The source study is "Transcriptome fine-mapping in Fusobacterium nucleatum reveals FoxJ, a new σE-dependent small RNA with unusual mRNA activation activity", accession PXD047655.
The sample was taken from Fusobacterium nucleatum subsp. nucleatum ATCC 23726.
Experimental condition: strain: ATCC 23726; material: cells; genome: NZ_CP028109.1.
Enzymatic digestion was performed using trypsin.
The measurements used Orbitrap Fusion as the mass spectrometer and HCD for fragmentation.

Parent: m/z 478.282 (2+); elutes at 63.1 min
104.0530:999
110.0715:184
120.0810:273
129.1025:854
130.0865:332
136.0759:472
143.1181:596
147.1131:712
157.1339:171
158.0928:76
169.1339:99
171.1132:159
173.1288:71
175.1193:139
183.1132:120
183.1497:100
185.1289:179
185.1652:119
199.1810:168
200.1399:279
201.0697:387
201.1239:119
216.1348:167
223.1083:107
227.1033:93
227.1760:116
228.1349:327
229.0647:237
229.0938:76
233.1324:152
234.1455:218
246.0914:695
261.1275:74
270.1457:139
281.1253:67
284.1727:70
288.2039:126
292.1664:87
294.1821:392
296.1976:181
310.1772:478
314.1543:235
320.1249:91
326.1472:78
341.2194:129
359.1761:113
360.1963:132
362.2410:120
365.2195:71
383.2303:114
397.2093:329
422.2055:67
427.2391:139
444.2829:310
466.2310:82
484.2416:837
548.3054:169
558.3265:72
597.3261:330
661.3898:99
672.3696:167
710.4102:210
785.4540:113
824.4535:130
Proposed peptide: GLLNNPISK - secure, 99%
Mods: none
Bonds covered: 6 of 8
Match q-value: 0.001
Measured neutral mass: 954.549 Da
Assignments:
129.1025  y1-H2O
130.0865  y1-NH3
143.1181  a2
147.1131  y1
171.1132  b2
216.1348  y2-H2O
234.1455  y2
444.2829  y4
558.3265  y5
672.3696  y6
785.4540  y7
Probably mixed in: MNLISSYK, charge 2, m/z 478.25; its peaks: b2 246.0914, y2 310.1772, b3 359.1761, y3 397.2093, y4 484.2416, y5 597.3261, y6 710.4102, y7 824.4535